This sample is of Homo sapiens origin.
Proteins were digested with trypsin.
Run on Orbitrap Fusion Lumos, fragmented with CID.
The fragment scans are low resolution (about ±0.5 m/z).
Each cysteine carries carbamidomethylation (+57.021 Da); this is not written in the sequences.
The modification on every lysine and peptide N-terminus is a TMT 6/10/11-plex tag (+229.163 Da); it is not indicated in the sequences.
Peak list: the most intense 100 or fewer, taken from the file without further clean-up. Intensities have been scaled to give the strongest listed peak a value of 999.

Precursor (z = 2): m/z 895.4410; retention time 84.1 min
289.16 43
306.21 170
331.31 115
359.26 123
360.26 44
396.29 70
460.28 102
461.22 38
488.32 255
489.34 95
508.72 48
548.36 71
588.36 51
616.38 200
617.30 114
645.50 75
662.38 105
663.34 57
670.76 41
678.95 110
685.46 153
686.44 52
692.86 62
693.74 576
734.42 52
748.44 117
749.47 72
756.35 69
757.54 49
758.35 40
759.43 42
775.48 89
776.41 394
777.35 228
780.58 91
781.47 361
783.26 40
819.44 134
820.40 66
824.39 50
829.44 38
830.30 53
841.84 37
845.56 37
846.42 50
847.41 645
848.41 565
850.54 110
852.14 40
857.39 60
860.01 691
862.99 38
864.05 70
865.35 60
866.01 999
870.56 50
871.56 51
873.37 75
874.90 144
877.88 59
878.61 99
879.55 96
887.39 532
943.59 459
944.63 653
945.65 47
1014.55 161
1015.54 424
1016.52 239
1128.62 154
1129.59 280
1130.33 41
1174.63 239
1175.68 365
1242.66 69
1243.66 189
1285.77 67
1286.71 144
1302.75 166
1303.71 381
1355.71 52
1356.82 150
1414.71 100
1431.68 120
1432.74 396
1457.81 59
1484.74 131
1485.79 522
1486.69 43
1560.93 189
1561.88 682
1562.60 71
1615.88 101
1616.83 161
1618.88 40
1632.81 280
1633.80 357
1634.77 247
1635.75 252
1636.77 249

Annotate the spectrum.
306.21 [y2]; 548.36 [y4]; 662.38 [y5]; 775.48 [y6]; 846.42 [y7]; 943.59 [y8]; 1014.55 [y9]; 1174.63 [y10]; 1302.75 [y11]; 1431.68 [y12]; 359.26 [b1]; 488.32 [b2]; 616.38 [b3]; 776.41 [b4]; 847.41 [b5]; 944.63 [b6]; 1015.54 [b7]; 1128.62 [b8]; 1242.66 [b9]; 1355.71 [b10]; 1484.74 [b11]; 1615.88 [b12]; 289.16 [y2-NH3]; 1414.71 [y12-NH3]; 759.43 [b4-NH3]; 830.30 [b5-NH3]; 331.31 [a1]; 460.28 [a2]; 588.36 [a3]; 748.44 [a4]; 819.44 [a5]; 887.39 [precursor-NH3^2]; 360.26 [b1 iso1]; 489.34 [b2 iso1]; 663.34 [y5 iso1]; 777.35 [b4 iso1]; 945.65 [b6 iso1]; 1016.52 [b7 iso1]

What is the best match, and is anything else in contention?
EEQCAPALNLEMR, 0.99

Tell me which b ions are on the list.
b1, b2, b3, b4, b5, b6, b7, b8, b9, b10, b11 and b12.